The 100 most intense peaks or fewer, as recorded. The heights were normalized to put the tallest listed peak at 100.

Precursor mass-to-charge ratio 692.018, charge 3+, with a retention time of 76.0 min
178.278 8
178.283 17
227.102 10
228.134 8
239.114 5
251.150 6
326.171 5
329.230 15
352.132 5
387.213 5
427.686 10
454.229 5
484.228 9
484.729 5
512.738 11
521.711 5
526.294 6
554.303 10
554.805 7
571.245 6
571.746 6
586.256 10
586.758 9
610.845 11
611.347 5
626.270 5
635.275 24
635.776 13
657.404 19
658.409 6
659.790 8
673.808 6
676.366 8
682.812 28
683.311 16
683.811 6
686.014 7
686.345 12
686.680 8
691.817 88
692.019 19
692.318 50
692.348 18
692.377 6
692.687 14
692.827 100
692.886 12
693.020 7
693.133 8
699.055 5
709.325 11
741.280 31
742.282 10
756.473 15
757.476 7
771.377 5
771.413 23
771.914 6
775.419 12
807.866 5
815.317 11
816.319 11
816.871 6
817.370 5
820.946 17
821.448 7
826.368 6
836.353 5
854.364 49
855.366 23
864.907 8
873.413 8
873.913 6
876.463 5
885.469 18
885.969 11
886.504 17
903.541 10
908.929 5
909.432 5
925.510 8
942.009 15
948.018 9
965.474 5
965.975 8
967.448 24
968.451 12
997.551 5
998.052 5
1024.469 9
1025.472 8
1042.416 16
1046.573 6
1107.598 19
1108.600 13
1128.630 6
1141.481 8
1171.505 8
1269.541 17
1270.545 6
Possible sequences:
  NHSDTEGIVGMFVNTLAIR, 90%
Modified residues: none
Intensity explained: 20%
Backbone bonds with an ion: 3 of 18
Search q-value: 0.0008
Organism: Bacillus subtilis
Precursor neutral mass: 2073.032 Da
Annotated peaks:
427.686: b8++
571.245: b11++
571.746: b11++ isotope
610.845: y11++
611.347: y11++ isotope
686.014: parent-H2O+++
686.345: parent-NH3+++
686.680: parent-NH3+++ isotope
692.019: parent+++
692.348: parent+++ isotope
692.687: parent+++ 2nd isotope
693.020: parent+++ 3rd isotope
741.280: b7
742.282: b7 isotope
826.368: a8
836.353: b8-H2O
854.364: b8
855.366: b8 isotope
1046.573: y9-H2O
Probably mixed in: KVTEFAPILEVSASHITAVTDALVEK/4 at m/z 692.88, with b6 676.366, y7 775.419, b8 886.504, b10 1128.630

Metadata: The sample is from Bacillus subtilis subsp. subtilis str. 168. In-cell crosslinking mass spectrometry with the cleavable crosslinker DSSO was used to map protein-protein interactions in Bacillus subtilis. For this dataset the soluble proteome of crosslinked cells was separated by protein size exclusion chromatography into pools, each digested, with crosslinked peptides enriched and fractionated by cation exchange and peptide size exclusion chromatography before LC-MS; results were used to validate AlphaFold-Multimer models. The proteins were cleaved with trypsin. MS used: Orbitrap Fusion Lumos.